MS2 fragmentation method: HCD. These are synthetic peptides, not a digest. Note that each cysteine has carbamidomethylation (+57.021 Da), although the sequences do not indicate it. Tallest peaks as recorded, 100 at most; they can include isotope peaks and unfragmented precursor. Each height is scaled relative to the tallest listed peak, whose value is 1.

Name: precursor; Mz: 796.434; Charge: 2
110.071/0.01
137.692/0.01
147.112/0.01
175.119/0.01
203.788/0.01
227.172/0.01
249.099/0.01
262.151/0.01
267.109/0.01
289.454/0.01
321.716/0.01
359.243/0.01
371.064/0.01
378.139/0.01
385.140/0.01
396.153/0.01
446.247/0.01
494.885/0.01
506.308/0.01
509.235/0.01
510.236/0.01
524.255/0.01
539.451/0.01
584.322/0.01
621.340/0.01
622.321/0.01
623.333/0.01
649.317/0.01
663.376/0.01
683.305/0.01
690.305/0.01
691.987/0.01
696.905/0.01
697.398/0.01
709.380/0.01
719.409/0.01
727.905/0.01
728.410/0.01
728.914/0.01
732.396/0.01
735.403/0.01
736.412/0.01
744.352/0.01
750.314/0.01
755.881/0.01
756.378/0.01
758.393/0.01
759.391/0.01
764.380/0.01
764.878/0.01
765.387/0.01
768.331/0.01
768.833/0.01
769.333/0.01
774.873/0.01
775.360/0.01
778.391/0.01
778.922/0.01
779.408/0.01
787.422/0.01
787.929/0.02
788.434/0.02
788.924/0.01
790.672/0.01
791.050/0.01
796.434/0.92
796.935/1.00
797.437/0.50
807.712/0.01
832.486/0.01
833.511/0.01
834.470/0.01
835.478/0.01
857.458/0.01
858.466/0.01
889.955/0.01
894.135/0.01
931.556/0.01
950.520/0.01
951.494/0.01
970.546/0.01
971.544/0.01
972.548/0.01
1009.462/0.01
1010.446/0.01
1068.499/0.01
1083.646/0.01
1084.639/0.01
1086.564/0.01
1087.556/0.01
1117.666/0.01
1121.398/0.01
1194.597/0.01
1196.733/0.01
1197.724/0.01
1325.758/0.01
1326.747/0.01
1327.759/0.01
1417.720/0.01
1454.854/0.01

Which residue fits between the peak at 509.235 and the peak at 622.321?
The residue matching the gap of 113.086 is leucine or isoleucine (L/I), residue mass 113.084.

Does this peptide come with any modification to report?
No, none to report.

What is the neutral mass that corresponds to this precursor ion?
M = (m/z − 1.00728) × 2 = 1590.853 Da.

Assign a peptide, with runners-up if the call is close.
HEELILVHDFALR
How sure: very high

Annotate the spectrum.
H immonium (110.07), y1 (175.12), b2-18 (249.10), b2 (267.11), y3 (359.24), b3-18 (378.14), b3 (396.15), y4 (506.31), b4 (509.24), b4 13C (510.24), y5 (621.34), b5 (622.32), y11(2+) (663.38), b12(2+) (709.38), y12(2+) (727.91), y12(2+) 13C (728.41), y12(2+) 13C2 (728.91), b6 (735.40), b6 13C (736.41), y6 (758.39), y6 13C (759.39), precursor-18(2+) (787.42), precursor-17(2+) (787.93), precursor-17(2+) 13C (788.43), precursor(2+) (796.43), precursor(2+) 13C (796.94), precursor(2+) 13C2 (797.44), b7 (834.47), b7 13C (835.48), y7 (857.46), y7 13C (858.47), y8 (970.55), y8 13C (971.54), y8 13C2 (972.55), y9 (1083.65), y9 13C (1084.64), b9 (1086.56), y10 (1196.73), y11 (1325.76)

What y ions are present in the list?
y1, y3, y4, y5, y6, y7, y8, y9, y10, y11 and y12.